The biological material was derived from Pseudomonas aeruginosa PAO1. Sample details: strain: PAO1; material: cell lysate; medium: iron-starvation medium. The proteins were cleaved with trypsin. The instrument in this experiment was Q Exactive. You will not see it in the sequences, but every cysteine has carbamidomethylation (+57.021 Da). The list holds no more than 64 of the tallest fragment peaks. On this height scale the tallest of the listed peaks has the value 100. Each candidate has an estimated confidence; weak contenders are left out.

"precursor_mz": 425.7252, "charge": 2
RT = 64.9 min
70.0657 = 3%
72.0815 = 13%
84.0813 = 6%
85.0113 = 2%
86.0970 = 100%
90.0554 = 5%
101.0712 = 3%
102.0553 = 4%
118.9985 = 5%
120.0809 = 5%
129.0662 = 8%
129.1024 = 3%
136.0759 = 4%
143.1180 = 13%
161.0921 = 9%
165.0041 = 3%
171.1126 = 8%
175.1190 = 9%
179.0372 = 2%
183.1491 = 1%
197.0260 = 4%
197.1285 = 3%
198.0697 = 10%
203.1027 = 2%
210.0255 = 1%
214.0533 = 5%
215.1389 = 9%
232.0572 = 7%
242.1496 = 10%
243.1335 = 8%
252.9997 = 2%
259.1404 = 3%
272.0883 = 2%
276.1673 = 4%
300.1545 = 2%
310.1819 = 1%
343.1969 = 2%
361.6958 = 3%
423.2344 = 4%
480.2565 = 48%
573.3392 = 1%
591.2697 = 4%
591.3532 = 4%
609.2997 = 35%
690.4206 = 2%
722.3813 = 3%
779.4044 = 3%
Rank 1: AGLEGFTR
Confidence in the match: confident
PTMs: none | Precursor mass error: +1.6 ppm | Matched intensity: 72% | Protein match: 3-oxoacyl-[acyl-carrier-protein] reductase FabG (fabG, O54438) | Measured neutral mass: 849.436 Da
Annotated peaks: 86.0970 [imm(L/I)]; 101.0712 [a2+]; 102.0553 [imm(E)]; 120.0809 [imm(F)]; 129.0662 [b2+]; 143.1180 [internal GL-CO]; 171.1126 [internal GL]; 175.1190 [y1+]; 215.1389 [internal LE-CO]; 242.1496 [b3+]; 243.1335 [internal LE]; 259.1404 [y2-NH3+]; 276.1673 [y2+]; 300.1545 [internal GLE]; 361.6958 [y6++]; 423.2344 [y3+]; 480.2565 [y4+]; 609.2997 [y5+]; 722.3813 [y6+]; 779.4044 [y7+]